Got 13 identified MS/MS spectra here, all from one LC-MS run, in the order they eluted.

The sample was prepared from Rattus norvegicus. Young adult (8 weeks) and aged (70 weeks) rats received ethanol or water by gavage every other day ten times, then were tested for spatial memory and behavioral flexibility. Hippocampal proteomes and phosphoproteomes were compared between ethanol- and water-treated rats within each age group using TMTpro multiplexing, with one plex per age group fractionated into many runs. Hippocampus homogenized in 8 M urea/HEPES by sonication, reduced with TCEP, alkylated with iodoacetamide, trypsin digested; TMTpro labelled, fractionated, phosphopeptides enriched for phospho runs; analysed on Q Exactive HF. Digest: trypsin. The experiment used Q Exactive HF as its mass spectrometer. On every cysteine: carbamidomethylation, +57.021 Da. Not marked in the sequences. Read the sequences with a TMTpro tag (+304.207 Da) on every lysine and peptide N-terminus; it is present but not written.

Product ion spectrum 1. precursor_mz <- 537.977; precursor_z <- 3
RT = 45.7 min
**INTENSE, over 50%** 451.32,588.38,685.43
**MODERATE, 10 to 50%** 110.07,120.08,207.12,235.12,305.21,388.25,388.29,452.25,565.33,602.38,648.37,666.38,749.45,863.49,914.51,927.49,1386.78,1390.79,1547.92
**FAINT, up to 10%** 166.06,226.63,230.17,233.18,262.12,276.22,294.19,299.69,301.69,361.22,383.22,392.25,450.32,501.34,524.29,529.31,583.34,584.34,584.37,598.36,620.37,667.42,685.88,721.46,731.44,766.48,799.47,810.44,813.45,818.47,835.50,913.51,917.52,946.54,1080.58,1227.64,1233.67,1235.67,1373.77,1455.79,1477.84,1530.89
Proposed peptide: M[Oxidation]LTFNPHK 0.99
Mods: oxidation on M1
Share of listed intensity explained: 69%
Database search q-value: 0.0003
Observed mass: 1610.909 Da
Order not shown by the fragments: none
Ions assigned: y1 451.32; y2 588.38; y3 685.43; y4 799.47; y5 946.54; y6²⁺ 524.29; b1 452.25; b2 565.33; b3 666.38; b4 813.45; b5 927.49; y3-H2O 667.42; b2-CH4SO 501.34; b3-CH4SO 602.38; b3-H2O 648.37; b4-CH4SO 749.45; b5-CH4SO 863.49; internal PH-CO 207.12; internal PH 235.12; internal FN 262.12; immonium H 110.07; immonium F 120.08; cleaved tag 305.21

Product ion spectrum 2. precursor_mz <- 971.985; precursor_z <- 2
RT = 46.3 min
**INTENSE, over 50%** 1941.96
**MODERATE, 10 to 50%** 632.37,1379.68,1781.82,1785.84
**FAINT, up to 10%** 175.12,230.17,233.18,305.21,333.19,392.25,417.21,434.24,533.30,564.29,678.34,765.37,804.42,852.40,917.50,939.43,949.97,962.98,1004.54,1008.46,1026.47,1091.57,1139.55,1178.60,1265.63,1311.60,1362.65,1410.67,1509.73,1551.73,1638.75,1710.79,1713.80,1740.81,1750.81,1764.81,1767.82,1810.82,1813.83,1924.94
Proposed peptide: SGDNSSSSLGDVVTGTR 0.99
Mods: only the fixed ones
Share of listed intensity explained: 32%
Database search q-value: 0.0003
Observed mass: 1941.955 Da
Order not shown by the fragments: G2-D3, G10-D11, G15-T16
Ions assigned: y1 175.12; y3 333.19; y4 434.24; y5 533.30; y6 632.37; y8 804.42; y9 917.50; y10 1004.54; y11 1091.57; y12 1178.60; y13 1265.63; y14 1379.68; y16 1551.73; b1 392.25; b3 564.29; b4 678.34; b5 765.37; b6 852.40; b7 939.43; b8 1026.47; b9 1139.55; b11 1311.60; b12 1410.67; b13 1509.73; y4-NH3 417.21; y14-NH3 1362.65; b8-H2O 1008.46; prec-H2O²⁺ 962.98; cleaved tag 305.21

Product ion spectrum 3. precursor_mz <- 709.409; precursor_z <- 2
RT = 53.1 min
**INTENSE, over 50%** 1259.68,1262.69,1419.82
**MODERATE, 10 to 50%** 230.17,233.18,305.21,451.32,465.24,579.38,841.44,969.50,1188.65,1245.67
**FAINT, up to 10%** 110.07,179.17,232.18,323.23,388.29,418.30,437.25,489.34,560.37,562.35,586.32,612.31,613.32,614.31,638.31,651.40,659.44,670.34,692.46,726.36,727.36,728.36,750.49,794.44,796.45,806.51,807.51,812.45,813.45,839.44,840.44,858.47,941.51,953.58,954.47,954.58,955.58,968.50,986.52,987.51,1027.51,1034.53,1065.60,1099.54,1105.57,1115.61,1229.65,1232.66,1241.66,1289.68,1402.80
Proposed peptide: CFGGLQK 0.90
Mods: only the fixed ones
Share of listed intensity explained: 15%
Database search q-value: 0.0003
Observed mass: 1416.803 Da
Order not shown by the fragments: none
Ions assigned: y1 451.32; y2 579.38; y3 692.46; y5 806.51; y6 953.58; b1 465.24; b2 612.31; b4 726.36; b5 839.44; y2-NH3 562.35; a1 437.25; cleaved tag 305.21

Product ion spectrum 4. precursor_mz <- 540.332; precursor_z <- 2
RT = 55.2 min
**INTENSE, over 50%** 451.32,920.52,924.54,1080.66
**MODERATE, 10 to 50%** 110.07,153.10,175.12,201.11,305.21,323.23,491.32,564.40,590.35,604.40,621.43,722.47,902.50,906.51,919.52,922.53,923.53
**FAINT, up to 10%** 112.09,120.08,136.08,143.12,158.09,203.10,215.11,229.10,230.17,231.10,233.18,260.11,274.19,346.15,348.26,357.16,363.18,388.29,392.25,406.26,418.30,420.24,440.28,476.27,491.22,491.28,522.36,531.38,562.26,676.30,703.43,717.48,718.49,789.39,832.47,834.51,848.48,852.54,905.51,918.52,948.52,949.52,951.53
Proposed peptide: SVLIMGR 0.90
Mods: only the fixed ones
Share of listed intensity explained: 12%
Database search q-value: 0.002
Observed mass: 1078.649 Da
Order not shown by the fragments: M5-G6
Ions assigned: y1 175.12; y3 363.18; y4 476.27; b1 392.25; b2 491.32; b3 604.40; b4 717.48; y1-NH3 158.09; y2-NH3 215.11; y3-NH3 346.15; immonium R-NH3 112.09; cleaved tag 305.21

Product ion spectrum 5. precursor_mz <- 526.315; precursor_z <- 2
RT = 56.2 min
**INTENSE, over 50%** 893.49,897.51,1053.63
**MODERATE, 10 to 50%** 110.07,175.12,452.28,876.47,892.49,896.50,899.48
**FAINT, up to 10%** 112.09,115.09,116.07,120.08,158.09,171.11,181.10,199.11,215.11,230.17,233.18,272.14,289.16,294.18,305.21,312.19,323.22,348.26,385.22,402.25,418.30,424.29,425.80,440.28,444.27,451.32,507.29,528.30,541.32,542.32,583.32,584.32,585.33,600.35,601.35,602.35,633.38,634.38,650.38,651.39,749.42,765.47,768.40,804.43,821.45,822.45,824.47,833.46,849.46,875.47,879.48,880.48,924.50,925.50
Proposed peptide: FPTLGGR 0.90
Mods: only the fixed ones
Share of listed intensity explained: 16%
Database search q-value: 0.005
Observed mass: 1050.615 Da
Order not shown by the fragments: P2-T3
Ions assigned: y1 175.12; y3 289.16; y4 402.25; y6 600.35; b1 452.28; b3 650.38; y1-NH3 158.09; y2-NH3 215.11; y3-NH3 272.14; y4-NH3 385.22; y6-NH3 583.32; a1 424.29; immonium R-NH3 112.09; immonium F 120.08; cleaved tag 305.21

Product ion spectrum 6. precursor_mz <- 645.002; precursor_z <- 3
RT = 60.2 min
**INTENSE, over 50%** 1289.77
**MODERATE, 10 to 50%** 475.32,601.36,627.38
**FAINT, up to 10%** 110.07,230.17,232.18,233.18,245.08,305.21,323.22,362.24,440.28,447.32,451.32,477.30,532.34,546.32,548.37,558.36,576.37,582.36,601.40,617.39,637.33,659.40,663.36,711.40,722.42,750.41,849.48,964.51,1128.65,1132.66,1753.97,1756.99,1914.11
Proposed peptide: ATCLVDEEEMK 0.90
Mods: only the fixed ones
Share of listed intensity explained: 15%
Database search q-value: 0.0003
Observed mass: 1931.984 Da
Order not shown by the fragments: A1-T2
Ions assigned: y1 451.32; y2 582.36; y3 711.40; b2 477.30; b3 637.33; b4 750.41; b5 849.48; b6 964.51; a4 722.42; cleaved tag 305.21

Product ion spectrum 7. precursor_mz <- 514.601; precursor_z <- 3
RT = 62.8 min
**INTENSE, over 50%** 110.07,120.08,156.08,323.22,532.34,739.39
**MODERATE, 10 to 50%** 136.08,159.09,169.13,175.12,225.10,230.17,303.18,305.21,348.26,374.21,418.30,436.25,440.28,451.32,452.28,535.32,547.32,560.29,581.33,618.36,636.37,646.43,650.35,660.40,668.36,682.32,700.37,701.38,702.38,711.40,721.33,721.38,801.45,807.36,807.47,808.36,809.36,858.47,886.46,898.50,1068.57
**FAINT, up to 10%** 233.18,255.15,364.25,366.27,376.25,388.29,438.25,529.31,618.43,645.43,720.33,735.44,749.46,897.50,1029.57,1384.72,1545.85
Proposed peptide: MVTVSCWAGAR 0.99
Mods: only the fixed ones
Share of listed intensity explained: 21%
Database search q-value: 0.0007
Observed mass: 1540.781 Da
Order not shown by the fragments: G9-A10
Ions assigned: y1 175.12; y3 303.18; y4 374.21; y5 560.29; y6 720.33; y7 807.36; b1 436.25; b2 535.32; b3 636.37; b4 735.44; b3-H2O 618.36; immonium W 159.09; cleaved tag 305.21

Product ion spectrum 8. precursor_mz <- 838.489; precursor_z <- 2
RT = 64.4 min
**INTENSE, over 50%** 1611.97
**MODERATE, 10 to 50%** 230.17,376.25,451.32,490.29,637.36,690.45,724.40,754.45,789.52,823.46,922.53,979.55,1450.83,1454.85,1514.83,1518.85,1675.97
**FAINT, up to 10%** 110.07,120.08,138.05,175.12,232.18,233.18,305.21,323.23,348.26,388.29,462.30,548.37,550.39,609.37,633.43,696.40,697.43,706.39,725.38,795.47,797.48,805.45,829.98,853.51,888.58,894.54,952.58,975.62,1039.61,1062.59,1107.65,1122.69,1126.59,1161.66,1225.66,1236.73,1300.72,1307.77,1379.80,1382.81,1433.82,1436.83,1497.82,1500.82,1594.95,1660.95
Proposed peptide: ANFSVVGM[Oxidation]VK 0.99
Mods: oxidation on M8
Share of listed intensity explained: 55%
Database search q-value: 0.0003
Observed mass: 1674.963 Da
Order not shown by the fragments: none
Ions assigned: y1 451.32; y2 550.39; y3 697.43; y4 754.45; y5 853.51; y6 952.58; y7 1039.61; y9 1300.72; b1 376.25; b2 490.29; b3 637.36; b4 724.40; b5 823.46; b6 922.53; b7 979.55; b8 1126.59; b9 1225.66; y3-CH4SO 633.43; y4-CH4SO 690.45; y5-CH4SO 789.52; y6-CH4SO 888.58; y7-CH4SO 975.62; y8-CH4SO 1122.69; y9-CH4SO 1236.73; b4-H2O 706.39; b5-H2O 805.45; b8-CH4SO 1062.59; b9-CH4SO 1161.66; a1 348.26; a2 462.30; a3 609.37; a4 696.40; a5 795.47; a6 894.54; prec-NH3²⁺ 829.98; prec 1675.97; immonium F 120.08; cleaved tag 305.21

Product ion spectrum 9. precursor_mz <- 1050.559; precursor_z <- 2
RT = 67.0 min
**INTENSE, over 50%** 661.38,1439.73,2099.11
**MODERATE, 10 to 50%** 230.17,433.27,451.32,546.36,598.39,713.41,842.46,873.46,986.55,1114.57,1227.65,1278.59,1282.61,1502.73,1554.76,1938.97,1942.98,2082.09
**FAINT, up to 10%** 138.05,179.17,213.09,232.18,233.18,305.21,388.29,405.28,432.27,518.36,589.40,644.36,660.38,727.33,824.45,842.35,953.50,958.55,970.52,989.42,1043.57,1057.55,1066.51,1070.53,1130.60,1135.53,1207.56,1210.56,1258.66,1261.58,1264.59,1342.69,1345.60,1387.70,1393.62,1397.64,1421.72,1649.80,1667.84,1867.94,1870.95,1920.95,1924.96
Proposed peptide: QIDPDLGSQEDFK 0.99
Mods: only the fixed ones
Share of listed intensity explained: 66%
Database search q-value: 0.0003
Observed mass: 2099.103 Da
Order not shown by the fragments: none
Ions assigned: y1 451.32; y2 598.39; y3 713.41; y4 842.46; y5 970.52; y6 1057.55; y7 1114.57; y8 1227.65; y9 1342.69; y10 1439.73; y11 1554.76; y12 1667.84; b1 433.27; b2 546.36; b3 661.38; b5 873.46; b6 986.55; b7 1043.57; b8 1130.60; b9 1258.66; b10 1387.70; b11 1502.73; b12 1649.80; y4-H2O 824.45; y5-NH3 953.50; y10-H2O 1421.72; b3-NH3 644.36; a1 405.28; a2 518.36; a6 958.55; internal DP 213.09; cleaved tag 305.21

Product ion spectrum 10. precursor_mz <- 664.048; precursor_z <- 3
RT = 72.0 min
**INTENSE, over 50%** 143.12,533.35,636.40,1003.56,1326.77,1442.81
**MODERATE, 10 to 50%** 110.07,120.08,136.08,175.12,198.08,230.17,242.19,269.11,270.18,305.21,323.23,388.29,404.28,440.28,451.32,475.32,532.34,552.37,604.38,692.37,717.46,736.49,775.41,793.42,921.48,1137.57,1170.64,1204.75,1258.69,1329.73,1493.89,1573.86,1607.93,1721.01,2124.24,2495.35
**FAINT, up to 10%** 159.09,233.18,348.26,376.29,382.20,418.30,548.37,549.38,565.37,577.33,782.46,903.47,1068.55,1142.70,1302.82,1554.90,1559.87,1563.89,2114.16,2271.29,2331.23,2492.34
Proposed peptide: VACGTQFSVALTK 0.98
Mods: only the fixed ones
Share of listed intensity explained: 23%
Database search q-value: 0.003
Observed mass: 1989.122 Da
Order not shown by the fragments: C3-G4, S8-V9, A10-L11
Ions assigned: y1 451.32; y2 552.37; y4 736.49; b1 404.28; b2 475.32; b4 692.37; b5 793.42; b6 921.48; b7 1068.55; b5-H2O 775.41; b6-H2O 903.47; b8-H2O 1137.57; a1 376.29; immonium F 120.08; cleaved tag 305.21

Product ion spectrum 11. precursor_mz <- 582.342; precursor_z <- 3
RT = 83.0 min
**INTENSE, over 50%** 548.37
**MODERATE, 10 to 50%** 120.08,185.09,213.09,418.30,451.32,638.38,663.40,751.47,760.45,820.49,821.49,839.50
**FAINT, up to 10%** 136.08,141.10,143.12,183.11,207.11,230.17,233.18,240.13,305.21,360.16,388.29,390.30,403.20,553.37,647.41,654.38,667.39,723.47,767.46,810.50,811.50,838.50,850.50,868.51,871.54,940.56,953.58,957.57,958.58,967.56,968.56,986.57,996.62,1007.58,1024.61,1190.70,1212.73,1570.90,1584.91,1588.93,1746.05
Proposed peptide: IYGISFPDPK 0.99
Mods: only the fixed ones
Share of listed intensity explained: 77%
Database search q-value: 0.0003
Observed mass: 1744.004 Da
Order not shown by the fragments: Y2-G3
Ions assigned: y1 451.32; y2 548.37; y3 663.40; y4 760.45; b1 418.30; b3 638.38; b4 751.47; b5 838.50; b5-H2O 820.49; b6-H2O 967.56; a1 390.30; a2 553.37; a4 723.47; a5 810.50; internal PD-CO 185.09; internal PD 213.09; internal FPD 360.16; immonium F 120.08; immonium Y 136.08; cleaved tag 305.21

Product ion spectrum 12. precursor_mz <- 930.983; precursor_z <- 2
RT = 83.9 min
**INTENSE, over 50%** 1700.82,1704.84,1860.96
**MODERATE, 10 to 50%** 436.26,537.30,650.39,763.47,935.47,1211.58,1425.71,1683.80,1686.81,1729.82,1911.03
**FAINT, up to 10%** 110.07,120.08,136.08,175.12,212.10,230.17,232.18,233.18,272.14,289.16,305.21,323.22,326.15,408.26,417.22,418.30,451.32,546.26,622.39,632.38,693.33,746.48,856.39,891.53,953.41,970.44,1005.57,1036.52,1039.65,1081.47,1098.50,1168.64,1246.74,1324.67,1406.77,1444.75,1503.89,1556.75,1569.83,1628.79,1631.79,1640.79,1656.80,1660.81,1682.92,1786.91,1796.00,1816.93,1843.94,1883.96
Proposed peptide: MTILQNYFEQNR 0.99
Mods: only the fixed ones
Share of listed intensity explained: 45%
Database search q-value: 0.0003
Observed mass: 1859.951 Da
Order not shown by the fragments: none
Ions assigned: y1 175.12; y2 289.16; y3 417.22; y4 546.26; y5 693.33; y6 856.39; y7 970.44; y8 1098.50; y9 1211.58; y10 1324.67; y11 1425.71; b1 436.26; b2 537.30; b3 650.39; b4 763.47; b5 891.53; b6 1005.57; b7 1168.64; b9 1444.75; y2-NH3 272.14; y7-NH3 953.41; y8-NH3 1081.47; b3-H2O 632.38; a1 408.26; a3 622.39; prec 1860.96; immonium F 120.08; immonium Y 136.08; cleaved tag 305.21

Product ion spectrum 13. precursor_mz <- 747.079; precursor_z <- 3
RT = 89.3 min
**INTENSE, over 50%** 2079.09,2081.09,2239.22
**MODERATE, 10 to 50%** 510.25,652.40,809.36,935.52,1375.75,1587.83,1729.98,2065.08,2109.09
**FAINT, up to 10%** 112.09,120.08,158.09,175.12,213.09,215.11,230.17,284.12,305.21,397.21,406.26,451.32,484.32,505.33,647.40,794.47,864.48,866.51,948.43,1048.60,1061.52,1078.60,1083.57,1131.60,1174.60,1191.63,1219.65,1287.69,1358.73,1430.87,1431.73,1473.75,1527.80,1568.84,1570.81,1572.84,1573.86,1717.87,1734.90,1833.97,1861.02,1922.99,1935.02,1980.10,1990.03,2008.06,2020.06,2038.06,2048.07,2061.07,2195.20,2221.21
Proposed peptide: TVFPDAIIIRPSDMFGR 0.99
Mods: only the fixed ones
Share of listed intensity explained: 59%
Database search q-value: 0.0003
Observed mass: 2238.215 Da
Order not shown by the fragments: P4-D5, I8-R10, P11-D13, F15-G16
Ions assigned: y1 175.12; y4 510.25; y7 809.36; y10 1191.63; y12 1375.75; y14 1587.83; y15 1734.90; y16 1833.97; b1 406.26; b2 505.33; b3 652.40; b5 864.48; b6 935.52; b7 1048.60; b10 1430.87; b13 1729.98; b14 1861.02; y1-NH3 158.09; y2-NH3 215.11; y8-NH3 948.43; y9-NH3 1061.52; y10-NH3 1174.60; y11-NH3 1287.69; y12-NH3 1358.73; y13-NH3 1473.75; y14-NH3 1570.81; y15-NH3 1717.87; b16-NH3 2048.07; prec 2239.22; internal PD 213.09; internal PDA 284.12; internal PDAI 397.21; immonium R-NH3 112.09; immonium F 120.08; cleaved tag 305.21